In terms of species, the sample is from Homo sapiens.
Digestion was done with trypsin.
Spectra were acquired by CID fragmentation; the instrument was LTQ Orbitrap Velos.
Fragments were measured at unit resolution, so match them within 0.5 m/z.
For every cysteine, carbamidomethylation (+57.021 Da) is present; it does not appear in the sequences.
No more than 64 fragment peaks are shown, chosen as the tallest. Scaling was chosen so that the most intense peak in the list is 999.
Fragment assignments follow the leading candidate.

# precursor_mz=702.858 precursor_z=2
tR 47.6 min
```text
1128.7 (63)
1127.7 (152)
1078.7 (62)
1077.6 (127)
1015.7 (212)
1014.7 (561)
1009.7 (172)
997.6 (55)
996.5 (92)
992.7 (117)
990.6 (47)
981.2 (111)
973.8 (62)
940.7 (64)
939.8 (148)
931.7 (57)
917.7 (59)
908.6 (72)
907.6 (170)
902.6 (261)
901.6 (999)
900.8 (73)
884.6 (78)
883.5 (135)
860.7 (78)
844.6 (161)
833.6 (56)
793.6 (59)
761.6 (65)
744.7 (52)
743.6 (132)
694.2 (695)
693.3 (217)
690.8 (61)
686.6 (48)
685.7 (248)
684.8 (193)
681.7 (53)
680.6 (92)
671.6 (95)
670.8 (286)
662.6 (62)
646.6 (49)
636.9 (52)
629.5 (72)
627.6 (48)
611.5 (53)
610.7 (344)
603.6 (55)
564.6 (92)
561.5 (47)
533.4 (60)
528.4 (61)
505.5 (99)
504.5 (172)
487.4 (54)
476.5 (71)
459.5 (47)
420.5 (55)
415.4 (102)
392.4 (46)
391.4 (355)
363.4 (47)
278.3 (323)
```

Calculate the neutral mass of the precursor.
That works out to 1403.701 Da: (m/z − 1.00728) × 2.

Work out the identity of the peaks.
ion	m/z
b2	278.3
b3	391.4
b3 iso1	392.4
y3	415.4
a4	476.5
b4-NH3	487.4
b4	504.5
y4	528.4
a5	533.4
b5	561.5
y10++	564.6
y5	629.5
b6	662.6
prec-H2O++	694.2
y6	743.6
y6 iso1	744.7
y7	844.6
y8-H2O	883.5
y8	901.6
y8 iso1	902.6
b9-NH3	973.8
b9	990.6
y9	1014.7
y9 iso1	1015.7
y10	1127.7
y10 iso1	1128.7

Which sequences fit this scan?
YNILGTNTIM(ox)DK(+6)
Reliability: confident
Other candidates: nothing close

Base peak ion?
m/z 901.6 = y8; the last 8 residues (GTNTIMDK), charge 1+.

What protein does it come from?
Heterogeneous nuclear ribonucleoprotein U (HNRNPU, Q00839), residues 525 to 536.